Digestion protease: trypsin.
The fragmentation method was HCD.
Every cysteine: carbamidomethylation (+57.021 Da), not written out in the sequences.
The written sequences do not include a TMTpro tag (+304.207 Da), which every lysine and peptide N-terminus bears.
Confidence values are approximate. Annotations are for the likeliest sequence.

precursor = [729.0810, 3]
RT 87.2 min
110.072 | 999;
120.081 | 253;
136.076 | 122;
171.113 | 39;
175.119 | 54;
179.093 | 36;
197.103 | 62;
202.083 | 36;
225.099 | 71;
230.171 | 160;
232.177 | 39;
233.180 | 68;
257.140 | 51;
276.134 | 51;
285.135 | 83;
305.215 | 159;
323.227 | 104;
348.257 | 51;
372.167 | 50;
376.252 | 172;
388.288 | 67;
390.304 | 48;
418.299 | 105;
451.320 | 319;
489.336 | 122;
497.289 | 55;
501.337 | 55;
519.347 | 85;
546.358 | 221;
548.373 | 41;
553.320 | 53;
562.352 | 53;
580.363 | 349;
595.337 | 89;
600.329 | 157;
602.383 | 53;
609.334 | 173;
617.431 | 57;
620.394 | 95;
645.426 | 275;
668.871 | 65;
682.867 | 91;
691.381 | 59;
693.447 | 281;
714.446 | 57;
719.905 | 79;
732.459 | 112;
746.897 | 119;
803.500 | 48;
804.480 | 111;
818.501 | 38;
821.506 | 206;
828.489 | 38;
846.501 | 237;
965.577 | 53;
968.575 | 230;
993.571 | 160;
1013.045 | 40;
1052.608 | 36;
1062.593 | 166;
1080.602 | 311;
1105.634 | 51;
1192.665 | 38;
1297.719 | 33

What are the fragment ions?
451.32	y(1) +K
580.36	y(2) +E
693.45	y(3) +I
821.51	y(4) +Q
968.58	y(5) +F
1105.63	y(6) +H
553.32	y(6)++
1192.67	y(7) +S
376.25	b(1) +A
489.34	b(2) +L
546.36	b(3) +G
645.43	b(4) +V
732.46	b(5) +S
846.50	b(6) +N
993.57	b(7) +F
1080.60	b(8) +S
609.33	b(9)++ +H
682.87	b(10)++ +F
746.90	b(11)++ +Q
562.35	y(2)-H2O
803.50	y(4)-H2O
804.48	y(4)-NH3
714.45	b(5)-H2O
828.49	b(6)-H2O
1062.59	b(8)-H2O
600.33	b(9)-H2O++
348.26	a(1)
617.43	a(4)
818.50	a(6)
965.58	a(7)
1052.61	a(8)
171.11	LG internal
197.10	SH-CO internal
202.08	SN internal
225.10	SH internal
257.14	HF-CO internal
276.13	FQ internal
285.14	HF internal
372.17	FSH internal
110.07	immonium H
120.08	immonium F
305.22	tag ion

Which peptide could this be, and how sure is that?
ALGVSNFSHFQIEK
Conf.: 0.99